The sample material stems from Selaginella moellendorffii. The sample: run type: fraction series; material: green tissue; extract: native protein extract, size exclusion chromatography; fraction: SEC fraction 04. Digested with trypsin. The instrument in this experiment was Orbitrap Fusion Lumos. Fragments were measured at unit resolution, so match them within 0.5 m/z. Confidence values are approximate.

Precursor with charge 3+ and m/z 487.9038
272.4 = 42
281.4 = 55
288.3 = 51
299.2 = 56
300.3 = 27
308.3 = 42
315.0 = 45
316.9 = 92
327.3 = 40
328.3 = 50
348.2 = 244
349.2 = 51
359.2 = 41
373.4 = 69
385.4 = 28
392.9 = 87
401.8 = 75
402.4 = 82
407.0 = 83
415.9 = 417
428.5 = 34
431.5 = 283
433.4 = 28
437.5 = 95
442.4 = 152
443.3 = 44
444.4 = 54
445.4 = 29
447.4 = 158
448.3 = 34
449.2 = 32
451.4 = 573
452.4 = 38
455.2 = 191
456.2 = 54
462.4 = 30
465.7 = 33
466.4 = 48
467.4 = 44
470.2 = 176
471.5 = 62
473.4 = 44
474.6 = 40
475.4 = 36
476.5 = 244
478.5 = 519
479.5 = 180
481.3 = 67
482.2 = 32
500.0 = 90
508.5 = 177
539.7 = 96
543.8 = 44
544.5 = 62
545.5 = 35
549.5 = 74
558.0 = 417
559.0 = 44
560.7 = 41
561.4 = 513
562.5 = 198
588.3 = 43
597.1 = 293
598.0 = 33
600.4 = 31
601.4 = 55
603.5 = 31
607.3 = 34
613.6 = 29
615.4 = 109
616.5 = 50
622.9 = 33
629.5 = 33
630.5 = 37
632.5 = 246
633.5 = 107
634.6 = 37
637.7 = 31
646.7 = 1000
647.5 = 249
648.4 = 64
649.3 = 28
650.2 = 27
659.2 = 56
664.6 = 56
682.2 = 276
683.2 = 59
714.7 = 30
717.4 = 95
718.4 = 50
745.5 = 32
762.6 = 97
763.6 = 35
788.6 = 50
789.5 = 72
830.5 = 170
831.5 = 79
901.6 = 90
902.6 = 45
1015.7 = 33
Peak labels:
316.9 → y6++
348.2 → y3
407.0 → b7-H2O++
415.9 → b7++
447.4 → y4
448.3 → y4 M+1
451.4 → b8++
508.5 → b9++
558.0 → b10++
561.4 → y5
562.5 → y5 M+1
588.3 → b5
615.4 → y6-NH3
616.5 → y6-NH3 M+1
632.5 → y6
633.5 → y6 M+1
717.4 → b6
718.4 → b6 M+1
745.5 → y7
830.5 → b7
831.5 → b7 M+1
901.6 → b8
902.6 → b8 M+1
Rank 1: SAHYEELANVSNK, probability 99%
Calculated mass: 1460.6896 Da; Mass error: -0.0 ppm; Intensity explained: 37%; Cleavages seen: 6 of 12; Organism: Selaginella moellendorffii; Measured neutral mass: 1460.690 Da; Order taken from the database: S1-E5, S11-K13